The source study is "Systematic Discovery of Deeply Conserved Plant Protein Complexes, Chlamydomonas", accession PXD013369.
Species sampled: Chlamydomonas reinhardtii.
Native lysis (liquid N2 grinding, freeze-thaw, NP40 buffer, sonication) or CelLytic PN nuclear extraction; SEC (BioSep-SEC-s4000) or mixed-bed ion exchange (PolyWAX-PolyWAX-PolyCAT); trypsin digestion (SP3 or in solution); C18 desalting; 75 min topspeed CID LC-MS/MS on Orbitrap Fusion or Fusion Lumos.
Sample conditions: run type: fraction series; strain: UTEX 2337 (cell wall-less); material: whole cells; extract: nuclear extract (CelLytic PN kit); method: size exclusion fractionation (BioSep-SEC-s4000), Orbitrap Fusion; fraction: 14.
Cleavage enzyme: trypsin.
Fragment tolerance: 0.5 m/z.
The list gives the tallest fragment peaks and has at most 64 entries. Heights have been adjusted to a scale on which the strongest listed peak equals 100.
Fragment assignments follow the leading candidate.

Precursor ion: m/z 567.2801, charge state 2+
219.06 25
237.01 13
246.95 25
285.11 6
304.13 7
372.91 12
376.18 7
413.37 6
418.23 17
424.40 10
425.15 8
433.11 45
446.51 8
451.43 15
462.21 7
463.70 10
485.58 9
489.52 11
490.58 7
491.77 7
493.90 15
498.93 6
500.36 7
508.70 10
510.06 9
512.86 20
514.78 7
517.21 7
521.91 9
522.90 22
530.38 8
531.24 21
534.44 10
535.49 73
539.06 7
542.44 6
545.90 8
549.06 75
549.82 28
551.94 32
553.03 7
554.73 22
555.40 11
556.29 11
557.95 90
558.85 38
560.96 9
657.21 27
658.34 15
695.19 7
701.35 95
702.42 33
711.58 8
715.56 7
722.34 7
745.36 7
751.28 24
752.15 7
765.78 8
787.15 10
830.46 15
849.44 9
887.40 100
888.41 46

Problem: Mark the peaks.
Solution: y9 = 887.40, y7 = 701.35, prec-H2O++ = 557.95, y9 13C = 888.41, b4 = 433.11, y7 13C = 702.42, b2 = 246.95, a2 = 219.06, y8 = 830.46, y10++ = 493.90, y4 = 376.18, b3 = 304.13

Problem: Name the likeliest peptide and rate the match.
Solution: {"M(ox)VGEPDIAGTK": 0.99}

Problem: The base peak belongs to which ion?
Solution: m/z 887.40 is identified as y9, representing the last 9 residues (GEPDIAGTK), charge 1+.